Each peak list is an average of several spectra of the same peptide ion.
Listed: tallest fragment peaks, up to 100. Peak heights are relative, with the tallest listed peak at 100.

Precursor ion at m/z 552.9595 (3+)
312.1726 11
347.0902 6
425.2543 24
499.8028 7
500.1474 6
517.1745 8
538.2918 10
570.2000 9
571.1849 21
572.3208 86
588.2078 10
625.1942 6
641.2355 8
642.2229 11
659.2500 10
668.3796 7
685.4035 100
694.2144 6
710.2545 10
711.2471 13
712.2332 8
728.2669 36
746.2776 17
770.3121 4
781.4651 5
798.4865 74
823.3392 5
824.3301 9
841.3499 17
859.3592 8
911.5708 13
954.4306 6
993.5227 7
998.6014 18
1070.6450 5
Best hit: QNC(cam)NAASILLFLHR
Confidence: almost certain
Elemental formula: C72H117N23O20S
Bond coverage: 9 of 13
Matched peaks: 312.1726 [y2] | 425.2543 [y3] | 572.3208 [y4] | 685.4035 [y5] | 798.4865 [y6] | 911.5708 [y7] | 998.6014 [y8] | 499.8028 [y8++] | 517.1745 [b4] | 588.2078 [b5] | 659.2500 [b6] | 746.2776 [b7] | 859.3592 [b8] | 668.3796 [y5-NH3] | 781.4651 [y6-NH3] | 500.1474 [b4-NH3] | 570.2000 [b5-H2O] | 571.1849 [b5-NH3] | 641.2355 [b6-H2O] | 642.2229 [b6-NH3] | 728.2669 [b7-H2O] | 841.3499 [b8-H2O] | 954.4306 [b9-H2O]

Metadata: Sample source (organism): Zea mays. Acquired with CID fragmentation.